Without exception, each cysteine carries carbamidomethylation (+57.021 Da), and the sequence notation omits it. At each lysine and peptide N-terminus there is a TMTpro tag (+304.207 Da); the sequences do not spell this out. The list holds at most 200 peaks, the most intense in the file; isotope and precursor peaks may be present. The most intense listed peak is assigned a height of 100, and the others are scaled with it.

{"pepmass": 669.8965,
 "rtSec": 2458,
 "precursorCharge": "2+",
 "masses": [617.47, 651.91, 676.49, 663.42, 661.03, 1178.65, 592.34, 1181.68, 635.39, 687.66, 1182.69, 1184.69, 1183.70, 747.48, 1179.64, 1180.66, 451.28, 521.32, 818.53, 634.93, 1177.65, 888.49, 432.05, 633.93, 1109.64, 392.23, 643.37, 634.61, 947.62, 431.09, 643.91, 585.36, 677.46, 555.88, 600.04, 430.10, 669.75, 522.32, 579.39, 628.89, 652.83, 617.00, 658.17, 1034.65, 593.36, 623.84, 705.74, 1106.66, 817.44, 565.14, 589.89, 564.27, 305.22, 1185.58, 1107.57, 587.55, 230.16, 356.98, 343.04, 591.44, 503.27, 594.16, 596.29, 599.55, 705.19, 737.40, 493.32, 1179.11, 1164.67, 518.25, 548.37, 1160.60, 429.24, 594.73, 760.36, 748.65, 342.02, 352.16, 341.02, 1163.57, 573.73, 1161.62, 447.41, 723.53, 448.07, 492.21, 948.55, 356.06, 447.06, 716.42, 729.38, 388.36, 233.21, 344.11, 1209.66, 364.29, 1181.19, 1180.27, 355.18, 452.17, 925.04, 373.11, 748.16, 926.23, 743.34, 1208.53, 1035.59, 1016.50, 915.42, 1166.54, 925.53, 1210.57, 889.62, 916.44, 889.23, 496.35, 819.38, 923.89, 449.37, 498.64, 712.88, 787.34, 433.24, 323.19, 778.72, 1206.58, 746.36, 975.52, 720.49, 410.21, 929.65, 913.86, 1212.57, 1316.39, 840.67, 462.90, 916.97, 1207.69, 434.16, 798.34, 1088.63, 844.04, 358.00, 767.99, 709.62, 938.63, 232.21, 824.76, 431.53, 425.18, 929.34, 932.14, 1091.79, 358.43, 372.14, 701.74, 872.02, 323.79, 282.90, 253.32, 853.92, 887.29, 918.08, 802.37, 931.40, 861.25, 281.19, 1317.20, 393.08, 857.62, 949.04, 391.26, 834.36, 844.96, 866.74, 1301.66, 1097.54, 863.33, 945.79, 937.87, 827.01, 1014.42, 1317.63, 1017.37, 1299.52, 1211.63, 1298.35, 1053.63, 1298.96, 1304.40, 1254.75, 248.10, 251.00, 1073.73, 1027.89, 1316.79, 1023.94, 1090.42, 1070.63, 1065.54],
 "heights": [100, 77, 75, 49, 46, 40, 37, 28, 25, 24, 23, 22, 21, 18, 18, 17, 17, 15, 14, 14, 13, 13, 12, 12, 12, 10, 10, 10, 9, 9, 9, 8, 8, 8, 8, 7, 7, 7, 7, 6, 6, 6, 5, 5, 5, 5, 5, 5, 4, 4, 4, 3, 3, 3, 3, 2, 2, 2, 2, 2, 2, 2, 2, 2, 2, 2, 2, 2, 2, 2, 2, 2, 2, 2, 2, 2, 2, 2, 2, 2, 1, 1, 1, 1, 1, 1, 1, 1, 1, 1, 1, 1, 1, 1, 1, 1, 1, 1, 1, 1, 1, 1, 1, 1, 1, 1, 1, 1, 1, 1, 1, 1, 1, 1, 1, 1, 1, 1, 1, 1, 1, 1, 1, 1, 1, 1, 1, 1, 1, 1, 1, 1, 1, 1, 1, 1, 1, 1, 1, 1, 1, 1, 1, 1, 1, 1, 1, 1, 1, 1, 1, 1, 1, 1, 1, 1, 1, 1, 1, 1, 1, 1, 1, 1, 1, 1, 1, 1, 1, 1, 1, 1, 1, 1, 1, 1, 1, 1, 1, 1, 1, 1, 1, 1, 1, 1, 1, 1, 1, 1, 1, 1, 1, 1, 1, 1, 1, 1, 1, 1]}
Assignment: SEAAPGAK (confident)
Chemical formula: C46[13C]14H101N11[15N]4O18 | Mass error: -1.2 ppm | Share of listed intensity explained: 34% | Source protein: Regulatory protein (KY5_0675, A0A291Q2E2) | Position in protein: 131-138 | Protein's organism: Streptomyces formicae
Labelled peaks: y4+ at 676.49, b4+ at 663.42, precursor-H2O++ at 661.03, b3+ at 592.34, a4+ at 635.39, y5+ at 747.48, y1+ at 451.28, b2+ at 521.32, y6+ at 818.53, b7+ at 888.49, b1+ at 392.23, y7+ at 947.62, y4+ iso1 at 677.46, y3+ at 579.39, b3+ iso1 at 593.36, b6+ at 817.44, a3+ at 564.27, y7+ iso1 at 948.55, y1+ iso1 at 452.17, y6+ iso1 at 819.38, b1+ iso1 at 393.08

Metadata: The sample was taken from Streptomyces formicae. Sample details: material: whole-cell biomass; medium: SFM agar; time: 5 days growth. The digest was prepared with trypsin. Acquired on Orbitrap Eclipse with CID. Fragment m/z values are accurate only to about 0.5.